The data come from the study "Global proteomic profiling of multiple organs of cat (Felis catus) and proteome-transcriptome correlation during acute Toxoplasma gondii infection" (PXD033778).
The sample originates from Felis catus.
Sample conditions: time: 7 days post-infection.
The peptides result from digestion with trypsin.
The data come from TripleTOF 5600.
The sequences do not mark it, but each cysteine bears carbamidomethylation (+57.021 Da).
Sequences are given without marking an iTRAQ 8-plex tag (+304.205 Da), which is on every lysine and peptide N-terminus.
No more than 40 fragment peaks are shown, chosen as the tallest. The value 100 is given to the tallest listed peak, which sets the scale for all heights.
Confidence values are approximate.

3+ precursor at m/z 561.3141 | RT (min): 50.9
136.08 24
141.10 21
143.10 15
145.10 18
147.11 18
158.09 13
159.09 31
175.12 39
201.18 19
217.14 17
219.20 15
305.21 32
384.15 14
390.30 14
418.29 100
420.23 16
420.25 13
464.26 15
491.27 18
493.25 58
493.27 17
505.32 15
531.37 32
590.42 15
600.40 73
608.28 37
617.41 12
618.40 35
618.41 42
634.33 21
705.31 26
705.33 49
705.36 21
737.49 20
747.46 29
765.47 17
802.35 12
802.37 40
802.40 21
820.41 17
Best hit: TVLMLADQMISR [90%]
Error: -0.3 ppm | Cleavages seen: 5 of 11 | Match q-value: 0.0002 | Protein match: non-specific serine/threonine protein kinase (CSNK1A1, A0ABI7Z8I3) | Protein positions: 112-123 | Measured neutral mass: 1680.920 Da | Order not shown by the fragments: T1-V2, M4-L5, A6-D7, Q8-S11
Explained peaks: 158.09 (y1-NH3), 175.12 (y1), 505.32 (b2), 590.42 (a3), 600.40 (b3-H2O), 618.41 (b3), 634.33 (y5), 802.37 (y7-H2O), 820.41 (y7)